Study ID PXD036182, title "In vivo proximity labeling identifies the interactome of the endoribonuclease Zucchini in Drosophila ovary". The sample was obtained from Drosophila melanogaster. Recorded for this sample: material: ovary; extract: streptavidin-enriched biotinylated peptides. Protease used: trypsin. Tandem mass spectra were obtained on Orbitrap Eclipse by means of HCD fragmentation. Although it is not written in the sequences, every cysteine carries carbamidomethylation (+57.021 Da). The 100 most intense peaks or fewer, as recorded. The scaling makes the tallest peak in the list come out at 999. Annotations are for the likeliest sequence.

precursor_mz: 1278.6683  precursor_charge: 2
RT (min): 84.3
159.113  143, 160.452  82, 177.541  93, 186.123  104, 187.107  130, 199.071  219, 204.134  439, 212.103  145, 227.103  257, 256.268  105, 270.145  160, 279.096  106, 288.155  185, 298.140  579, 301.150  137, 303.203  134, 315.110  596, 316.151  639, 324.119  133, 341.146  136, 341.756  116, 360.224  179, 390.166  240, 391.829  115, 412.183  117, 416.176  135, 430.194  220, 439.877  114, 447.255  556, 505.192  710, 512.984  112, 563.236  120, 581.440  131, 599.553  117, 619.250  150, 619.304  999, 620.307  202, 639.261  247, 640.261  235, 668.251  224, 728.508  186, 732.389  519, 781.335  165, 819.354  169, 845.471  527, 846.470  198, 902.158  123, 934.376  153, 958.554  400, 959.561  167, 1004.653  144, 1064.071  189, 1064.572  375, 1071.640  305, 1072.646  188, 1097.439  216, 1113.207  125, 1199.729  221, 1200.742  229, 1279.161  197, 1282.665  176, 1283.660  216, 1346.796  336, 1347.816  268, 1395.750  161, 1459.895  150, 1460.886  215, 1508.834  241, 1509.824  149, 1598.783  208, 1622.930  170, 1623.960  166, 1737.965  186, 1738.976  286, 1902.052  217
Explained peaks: 204.13 is y2 | 303.20 is y3 | 360.22 is y4 | 447.26 is y5 | 619.30 is y7 | 732.39 is y8 | 845.47 is y9 | 958.55 is y10 | 1071.64 is y11 | 1199.73 is y12 | 1346.80 is y13 | 1459.90 is y14 | 1622.93 is y15 | 1737.97 is y16 | 1064.07 is y19(2+) | 316.15 is b3 | 430.19 is b4 | 819.35 is b7 | 934.38 is b8 | 1097.44 is b9 | 1598.78 is b13 | 186.12 is y2-18 | 187.11 is y2-17 | 199.07 is b2-18 | 298.14 is b3-18 | 412.18 is b4-18 | 639.26 is b6-17 | 288.16 is a3 | 212.10 is internal NP | 227.10 is internal PE | 279.10 is internal YD | 301.15 is internal SVN | 341.15 is internal NPE | 390.17 is internal PEY | 505.19 is internal PEYD | 668.25 is internal PEYDY | 781.34 is internal PEYDYL | 620.31 is y7 13C | 846.47 is y9 13C | 959.56 is y10 13C | 1064.57 is y19(2+) 13C | 1072.65 is y11 13C | 1200.74 is y12 13C | 1460.89 is y14 13C | 1738.98 is y16 13C
Top candidate: [+42.0106]-SSVNPEYDYLFKLLLIGDSGVGK
Confidence in the match: 99%
Competing matches: none found
Modifications: acetylation on the N-terminus
Precursor mass error: +2.4 ppm
Bond coverage: 16 of 22
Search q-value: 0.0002
Order not shown by the fragments: S1-V3, P5-Y7, G17-D18, G22-K23